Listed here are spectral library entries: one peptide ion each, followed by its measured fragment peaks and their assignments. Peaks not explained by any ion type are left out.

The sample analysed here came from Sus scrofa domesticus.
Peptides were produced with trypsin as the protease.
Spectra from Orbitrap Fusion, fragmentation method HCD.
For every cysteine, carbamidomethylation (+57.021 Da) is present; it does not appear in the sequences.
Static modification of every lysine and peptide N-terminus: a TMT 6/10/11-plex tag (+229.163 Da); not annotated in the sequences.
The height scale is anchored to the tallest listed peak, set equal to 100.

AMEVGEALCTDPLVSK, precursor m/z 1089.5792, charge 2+
m/z = 230.170, relInt = 100.0, annotation = tag ion
m/z = 273.213, relInt = 5.9, annotation = a1
m/z = 301.207, relInt = 16.8, annotation = b1
m/z = 376.276, relInt = 70.7, annotation = y1
m/z = 432.248, relInt = 14.6, annotation = b2
m/z = 463.307, relInt = 31.3, annotation = y2
m/z = 533.295, relInt = 10.8, annotation = a3
m/z = 561.290, relInt = 34.0, annotation = b3
m/z = 562.376, relInt = 9.9, annotation = y3
m/z = 660.358, relInt = 24.4, annotation = b4
m/z = 717.379, relInt = 9.2, annotation = b5
m/z = 772.511, relInt = 65.9, annotation = y5
m/z = 846.420, relInt = 20.1, annotation = b6
m/z = 917.457, relInt = 18.0, annotation = b7
m/z = 1030.541, relInt = 12.3, annotation = b8
m/z = 1406.640, relInt = 11.3, annotation = b11
Est. probability: 99%